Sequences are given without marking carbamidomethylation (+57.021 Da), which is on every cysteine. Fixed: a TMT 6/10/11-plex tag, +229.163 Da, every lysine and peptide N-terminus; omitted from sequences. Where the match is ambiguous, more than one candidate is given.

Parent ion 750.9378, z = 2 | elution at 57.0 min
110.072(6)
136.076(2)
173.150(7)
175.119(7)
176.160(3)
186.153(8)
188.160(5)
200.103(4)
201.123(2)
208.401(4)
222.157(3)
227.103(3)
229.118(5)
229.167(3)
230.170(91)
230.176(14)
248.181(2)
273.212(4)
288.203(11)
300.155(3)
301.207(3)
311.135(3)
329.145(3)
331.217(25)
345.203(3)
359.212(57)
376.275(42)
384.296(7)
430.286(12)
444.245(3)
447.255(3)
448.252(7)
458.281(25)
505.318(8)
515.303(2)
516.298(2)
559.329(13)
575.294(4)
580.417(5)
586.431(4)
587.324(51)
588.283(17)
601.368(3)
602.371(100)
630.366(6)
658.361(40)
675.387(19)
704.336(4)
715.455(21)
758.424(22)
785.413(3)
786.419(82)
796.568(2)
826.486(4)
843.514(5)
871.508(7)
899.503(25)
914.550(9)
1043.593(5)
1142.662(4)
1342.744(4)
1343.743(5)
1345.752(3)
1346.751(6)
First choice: EVEAQLPEK 99%
Modifications: only the fixed ones
Chemical formula: C61[13C]8H115N13[15N]2O21
Monoisotopic mass: 1499.8601 Da
Error: +0.6 ppm
Ions assigned:
110.072(6) ?
136.076(2) ?
173.150(7) ?
175.119(7) ?
176.160(3) ?
186.153(8) ?
188.160(5) ?
200.103(4) int(AQ)
201.123(2) int(VE-CO)
208.401(4) ?
222.157(3) ?
227.103(3) int(PE)
229.118(5) int(VE)
229.167(3) ?
230.170(91) tag ion
230.176(14) ?
248.181(2) ?
273.212(4) ?
288.203(11) ?
300.155(3) int(VEA)
301.207(3) ?
311.135(3) int(EAQ-H2O)
329.145(3) int(EAQ)
331.217(25) a1
345.203(3) ?
359.212(57) b1
376.275(42) y1
384.296(7) ?
430.286(12) a2
444.245(3) ?
447.255(3) ?
448.252(7) ?
458.281(25) b2
505.318(8) y2
515.303(2) ?
516.298(2) ?
559.329(13) a3
575.294(4) ?
580.417(5) ?
586.431(4) ?
587.324(51) b3
588.283(17) ?
601.368(3) ?
602.371(100) y3
630.366(6) a4
658.361(40) b4
675.387(19) ?
704.336(4) ?
715.455(21) y4
758.424(22) a5
785.413(3) ?
786.419(82) b5
796.568(2) ?
826.486(4) y5-NH3
843.514(5) y5
871.508(7) a6
899.503(25) b6
914.550(9) y6
1043.593(5) y7
1142.662(4) y8
1342.744(4) ?
1343.743(5) ?
1345.752(3) ?
1346.751(6) ?

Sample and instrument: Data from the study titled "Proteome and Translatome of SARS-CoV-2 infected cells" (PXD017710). Biological source: Homo sapiens. Sample conditions: run type: fraction series; material: cells; fraction: 2. Enzyme: trypsin. The fragmentation method was HCD, and the measurements were made on Q Exactive HF.